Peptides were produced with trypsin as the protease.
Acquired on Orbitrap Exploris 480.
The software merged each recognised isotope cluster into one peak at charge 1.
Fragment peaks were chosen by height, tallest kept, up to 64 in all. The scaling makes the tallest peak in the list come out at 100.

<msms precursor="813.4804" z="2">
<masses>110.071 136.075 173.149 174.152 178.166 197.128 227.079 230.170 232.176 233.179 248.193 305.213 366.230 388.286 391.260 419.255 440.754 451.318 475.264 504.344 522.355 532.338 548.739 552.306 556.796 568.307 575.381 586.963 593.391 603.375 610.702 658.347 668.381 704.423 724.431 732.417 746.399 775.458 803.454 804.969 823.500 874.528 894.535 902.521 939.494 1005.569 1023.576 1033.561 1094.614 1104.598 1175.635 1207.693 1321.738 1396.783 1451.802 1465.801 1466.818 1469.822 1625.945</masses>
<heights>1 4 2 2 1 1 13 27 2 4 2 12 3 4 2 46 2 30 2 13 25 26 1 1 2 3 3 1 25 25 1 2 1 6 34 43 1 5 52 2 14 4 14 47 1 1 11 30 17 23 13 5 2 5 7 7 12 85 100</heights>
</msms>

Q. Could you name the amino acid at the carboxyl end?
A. Lysine (K)

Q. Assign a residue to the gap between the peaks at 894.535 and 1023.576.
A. The gap comes to 129.041. The residue that fits is glutamate (E), residue mass 129.043.

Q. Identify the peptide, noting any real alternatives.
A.
1. [+304.2071]-NIAEAVMAAK[+304.2071]: 99%

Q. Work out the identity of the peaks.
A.
* 451.318 = y1
* 522.355 = y2
* 593.391 = y3
* 724.431 = y4
* 823.500 = y5
* 894.535 = y6
* 1023.576 = y7
* 1094.614 = y8
* 1207.693 = y9
* 419.255 = b1
* 532.338 = b2
* 603.375 = b3
* 732.417 = b4
* 803.454 = b5
* 902.521 = b6
* 1033.561 = b7
* 1104.598 = b8
* 1175.635 = b9
* 1005.569 = y7-H2O
* 391.260 = a1
* 504.344 = a2
* 575.381 = a3
* 704.423 = a4
* 775.458 = a5
* 874.528 = a6
* 804.969 = prec-NH3²⁺
* 1625.945 = prec
* 305.213 = cleaved tag

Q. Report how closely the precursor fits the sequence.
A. Calculated m/z: 813.4807; error: -0.3 ppm.